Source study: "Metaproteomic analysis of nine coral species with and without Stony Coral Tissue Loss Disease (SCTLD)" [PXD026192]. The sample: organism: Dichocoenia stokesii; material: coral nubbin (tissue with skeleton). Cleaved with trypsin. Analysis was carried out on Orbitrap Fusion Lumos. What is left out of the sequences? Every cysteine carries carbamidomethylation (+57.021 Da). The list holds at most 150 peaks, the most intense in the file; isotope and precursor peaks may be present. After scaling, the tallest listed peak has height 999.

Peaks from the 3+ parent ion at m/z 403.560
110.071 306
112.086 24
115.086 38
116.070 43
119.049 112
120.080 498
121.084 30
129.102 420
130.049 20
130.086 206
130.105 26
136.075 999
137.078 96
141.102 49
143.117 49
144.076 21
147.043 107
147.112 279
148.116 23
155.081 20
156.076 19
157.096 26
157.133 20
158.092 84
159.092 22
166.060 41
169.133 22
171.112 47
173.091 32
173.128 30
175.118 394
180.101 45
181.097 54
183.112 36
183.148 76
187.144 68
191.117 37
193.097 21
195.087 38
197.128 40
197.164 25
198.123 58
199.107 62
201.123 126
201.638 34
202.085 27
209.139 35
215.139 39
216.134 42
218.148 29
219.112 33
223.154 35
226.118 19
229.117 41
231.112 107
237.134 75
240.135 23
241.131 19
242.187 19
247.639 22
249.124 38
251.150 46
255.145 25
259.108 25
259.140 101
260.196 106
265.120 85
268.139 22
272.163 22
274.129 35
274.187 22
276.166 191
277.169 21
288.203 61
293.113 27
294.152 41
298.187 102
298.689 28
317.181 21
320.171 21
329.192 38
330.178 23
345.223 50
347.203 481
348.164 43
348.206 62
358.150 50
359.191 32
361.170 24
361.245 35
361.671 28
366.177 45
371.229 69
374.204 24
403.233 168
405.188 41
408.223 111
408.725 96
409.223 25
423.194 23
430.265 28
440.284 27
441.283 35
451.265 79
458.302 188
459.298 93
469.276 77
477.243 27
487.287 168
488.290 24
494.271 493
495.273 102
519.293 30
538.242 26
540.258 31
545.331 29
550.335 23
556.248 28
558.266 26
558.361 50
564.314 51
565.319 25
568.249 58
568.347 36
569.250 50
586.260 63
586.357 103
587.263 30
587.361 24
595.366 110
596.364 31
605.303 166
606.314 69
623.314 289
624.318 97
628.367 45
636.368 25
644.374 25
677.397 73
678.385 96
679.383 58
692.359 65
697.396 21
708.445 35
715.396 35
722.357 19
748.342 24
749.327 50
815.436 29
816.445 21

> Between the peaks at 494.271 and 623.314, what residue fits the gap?
The gap is 129.043, which matches glutamate (E), residue mass 129.043.

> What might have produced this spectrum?
KSTIGVEFATR (prob. 99%)

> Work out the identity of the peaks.
ion	m/z
y1 +R	175.118
y2 +T	276.166
y3 +A	347.203
y4 +F	494.271
y4(2+)	247.639
y5 +E	623.314
b2 +KS	216.134
b3 +T	317.181
b3(2+)	159.092
b4 +I	430.265
b5 +G	487.287
b6 +V	586.357
b7 +E	715.396
y1-NH3	158.092
y2-NH3	259.140
y3-H2O	329.192
y3-NH3	330.178
y4-NH3	477.243
y5-H2O	605.303
b2-H2O	198.123
b2-NH3	199.107
b5-H2O	469.276
b6-H2O	568.347
a6	558.361
int. TIG	272.163
int. STIG	359.191
int. TIGV	371.229
immonium R-NH3	112.086
immonium F	120.080
immonium F isotope	121.084
y2 isotope	277.169
y3 isotope	348.206
b5 isotope	488.290
y4 isotope	495.273
b6 isotope	587.361
y5 isotope	624.318

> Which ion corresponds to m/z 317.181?
The m/z 317.181 peak is b3, meaning the first 3 residues (KST), charge 1+.

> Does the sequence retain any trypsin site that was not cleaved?
Uncut after K1; total 1.

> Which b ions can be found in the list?
b2, b3, b4, b5, b6 and b7.